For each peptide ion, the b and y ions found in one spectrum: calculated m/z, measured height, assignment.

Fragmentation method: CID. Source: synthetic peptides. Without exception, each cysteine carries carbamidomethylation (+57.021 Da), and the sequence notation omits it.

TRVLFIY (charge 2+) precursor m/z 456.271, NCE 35
730.461;1000 "b6",182.081;430 "y1",470.309;161 "b4",617.377;154 "b5",442.234;139 "y3",295.165;112 "y2",365.734;96 "b6++",654.386;34 "y5",
258.156;28 "b2",357.224;13 "b3",555.318;8 "y4",309.192;1 "b5++",810.487;1 "y6"

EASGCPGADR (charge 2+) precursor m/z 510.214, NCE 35
515.257;1000 "y5",410.174;455 "y8++",290.146;349 "y2",418.204;321 "y4",175.119;267 "y1",819.341;245 "y8",675.288;224 "y6",361.183;206 "y3",
345.140;164 "b4",201.087;130 "b2",732.309;126 "y7",445.693;97 "y9++",338.148;89 "y6++",505.171;74 "b5",845.309;62 "b9",288.119;59 "b3",
659.245;30 "b7",890.378;30 "y9",730.282;30 "b8",258.132;19 "y5++"

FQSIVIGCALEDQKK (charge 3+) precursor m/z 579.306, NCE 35
730.893;1000 "y13++",687.376;221 "y12++",276.134;196 "b2",630.834;184 "y11++",794.922;76 "y14++",795.403;76 "b14++",524.758;67 "y9++",688.403;39 "b6",
363.166;23 "b3",647.336;20 "y5",518.293;19 "y4",760.420;16 "y6",403.266;15 "y3",831.457;12 "y7",1048.509;12 "y9",496.247;9 "y8++",
476.250;7 "b4",380.714;6 "y6++",416.232;6 "y7++",745.424;5 "b7",991.488;5 "y8",1161.593;4 "y10",581.300;4 "y10++",976.492;4 "b9",
202.137;2 "y3++",324.172;1 "y5++",1260.662;1 "y11",1333.646;1 "b12",905.455;1 "b8",1089.576;1 "b10",1218.619;1 "b11",1461.704;1 "b13"

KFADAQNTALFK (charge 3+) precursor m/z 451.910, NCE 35
331.169;1000 "b6++",693.393;861 "y6",438.714;635 "b8++",604.309;579 "b11++",533.272;556 "b5",478.302;541 "y4",407.265;353 "y3",347.200;325 "y6++",
347.208;325 "b3",579.350;312 "y5",388.190;244 "b7++",462.235;240 "b4",661.330;232 "b6",474.233;199 "b9++",294.181;199 "y2",530.775;175 "b10++",
504.261;171 "y9++",411.229;98 "y7++",775.373;80 "b7",276.171;78 "b2",147.113;77 "y1",613.314;76 "y11++",267.140;54 "b5++",290.179;49 "y5++",
539.780;21 "y10++",239.655;16 "y4++",876.421;9 "b8",947.458;8 "b9",821.452;7 "y7",1060.542;6 "b10",446.748;2 "y8++",204.136;2 "y3++",
174.108;1 "b3++",892.489;1 "y8"

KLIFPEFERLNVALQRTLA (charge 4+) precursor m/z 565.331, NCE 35
743.924;1000 "b12++",779.443;981 "b13++",701.430;499 "y6",588.346;386 "y5",694.390;296 "b11++",510.963;104 "y13+++",460.288;104 "y4",351.219;90 "y6++",
835.985;88 "b14++",652.379;64 "b16+++",765.941;57 "y13++",772.468;50 "y7",386.737;39 "y7++",502.339;38 "b4",502.776;38 "b8++",600.345;34 "b15+++",
728.434;34 "b6",294.677;24 "y5++",692.407;24 "y12++",710.741;23 "y18+++",553.977;18 "y14+++",364.721;17 "b6++",549.835;17 "y10++",586.328;16 "y15+++",
637.369;16 "b10++",355.270;15 "b3",438.255;13 "b7++",436.272;12 "y8++",673.046;12 "y17+++",304.187;11 "y3",203.139;10 "y2",242.186;10 "b2",
300.199;10 "b5++",830.462;9 "y14++",635.351;8 "y16+++",599.392;7 "b5",878.989;5 "y15++",871.536;5 "y8",580.827;5 "b9++",425.248;4 "b10+++",
952.523;3 "y16++",875.503;2 "b7",985.579;1 "y9",1028.589;1 "b17++",1004.545;1 "b8",1085.131;1 "b18++",1098.663;1 "y10",1065.607;1 "y18++",
1009.065;1 "y17++",1383.807;1 "y12",1387.773;1 "b11"

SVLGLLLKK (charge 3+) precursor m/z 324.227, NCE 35
392.786;1000 "y7++",187.108;113 "b2",336.244;33 "y6++",442.321;11 "y8++",300.192;8 "b3",388.292;4 "y3",501.376;2 "y4",147.113;2 "y1",
671.481;1 "y6",614.460;1 "y5",307.734;1 "y5++",275.208;1 "y2",251.192;1 "y4++",194.650;1 "y3++",470.297;1 "b5",357.213;1 "b4",
583.381;1 "b6",138.108;1 "y2++"

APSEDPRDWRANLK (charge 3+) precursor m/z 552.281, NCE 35
578.323;1000 "y9++",394.232;321 "y6++",500.199;240 "b5",868.380;106 "b8",743.873;106 "y12++",792.400;20 "y13++",700.357;14 "y11++",754.866;13 "b13++",
787.457;11 "y6",641.302;9 "b11++",635.836;8 "y10++",385.172;7 "b4",529.796;4 "y8++",169.097;3 "b2",902.484;3 "y7",256.129;3 "b3",
377.180;3 "b7++",698.324;3 "b12++",445.277;2 "y4",527.733;2 "b9++",260.197;2 "y2",434.693;1 "b8++",605.784;1 "b10++",753.353;1 "b7",
374.240;1 "y3",597.251;1 "b6",601.378;1 "y5",301.193;1 "y5++",223.142;1 "y4++",1155.638;1 "y9",1210.560;1 "b10"

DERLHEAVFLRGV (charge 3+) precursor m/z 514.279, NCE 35
475.738;1000 "b8++",426.204;670 "b7++",591.361;637 "y5",390.685;516 "b6++",690.430;317 "y6",761.467;245 "y7",444.293;187 "y4",651.321;176 "b5",
326.164;142 "b5++",401.178;91 "b3",890.509;64 "y8",549.272;52 "b9++",331.209;49 "y3",296.184;39 "y5++",851.401;38 "b7",712.376;31 "b12++",
780.363;22 "b6",605.814;20 "b10++",345.719;18 "y6++",648.880;18 "y11++",950.469;16 "b8",713.402;15 "y12++",245.077;14 "b2",201.093;13 "b3++",
683.865;12 "b11++",570.830;5 "y10++",175.108;4 "y2",222.650;1 "y4++",166.108;1 "y3++",1027.568;1 "y9",1097.537;1 "b9",1210.621;1 "b10"

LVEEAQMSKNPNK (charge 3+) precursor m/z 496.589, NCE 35
638.304;1000 "y11++",687.838;68 "y12++",213.160;62 "b2",573.782;53 "y10++",509.261;10 "y9++",358.208;7 "y3",472.251;6 "y4",670.341;6 "b6",
409.713;5 "y7++",473.742;5 "y8++",342.202;5 "b3",565.779;3 "b10++",471.245;3 "b4",344.193;3 "y6++",671.327;2 "b12++",1130.551;2 "b10",
687.378;1 "y6",236.629;1 "y4++",801.381;1 "b7",818.419;1 "y7",542.282;1 "b5",147.113;1 "y1",261.156;1 "y2",888.413;1 "b8",
300.677;1 "y5++",1016.508;1 "b9",614.306;1 "b11++",600.346;1 "y5"

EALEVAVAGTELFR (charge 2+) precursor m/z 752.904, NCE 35
722.383;1000 "y6",793.420;604 "y7",783.425;562 "b8",963.526;381 "y9",712.388;314 "b7",892.489;281 "y8",613.319;183 "b6",665.362;157 "y5",
1062.594;130 "y10",1183.620;128 "b12",840.446;119 "b9",564.314;115 "y4",322.187;100 "y2",542.282;89 "b5",941.494;85 "b10",435.271;83 "y3",
1330.689;57 "b13",1070.536;47 "b11",1191.637;42 "y11",443.214;34 "b4",652.864;30 "y12++",596.322;17 "y11++",314.171;12 "b3",482.267;11 "y9++",
1304.721;8 "y12",397.214;3 "y7++",688.383;2 "y13++",531.801;2 "y10++",446.748;1 "y8++",1375.758;1 "y13"

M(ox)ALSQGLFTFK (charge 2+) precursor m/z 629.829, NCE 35
927.493;1000 "y8",332.164;348 "b3",1040.578;343 "y9",712.403;333 "y6",542.297;309 "y4",840.461;206 "y7",219.080;194 "b2",395.229;188 "y3",
717.360;106 "b7",547.254;94 "b5",864.428;87 "b8",419.196;71 "b4",294.181;58 "y2",1112.544;57 "b10",655.381;46 "y5",965.476;40 "b9",
1111.615;39 "y10",520.792;25 "y9++",604.276;21 "b6",464.250;17 "y8++",328.194;3 "y5++"

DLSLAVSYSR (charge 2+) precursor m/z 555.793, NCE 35
512.246;1000 "y4",611.315;854 "y5",682.352;842 "y6",599.340;637 "b6",882.468;632 "y8",500.271;621 "b5",425.214;523 "y3",686.372;331 "b7",
795.436;240 "y7",229.118;178 "b2",429.234;170 "b4",262.151;166 "y2",316.150;151 "b3",441.738;104 "y8++",849.435;72 "b8",936.467;63 "b9",
175.119;24 "y1",498.280;13 "y9++",398.222;5 "y7++",341.680;5 "y6++",306.161;3 "y5++",995.552;1 "y9"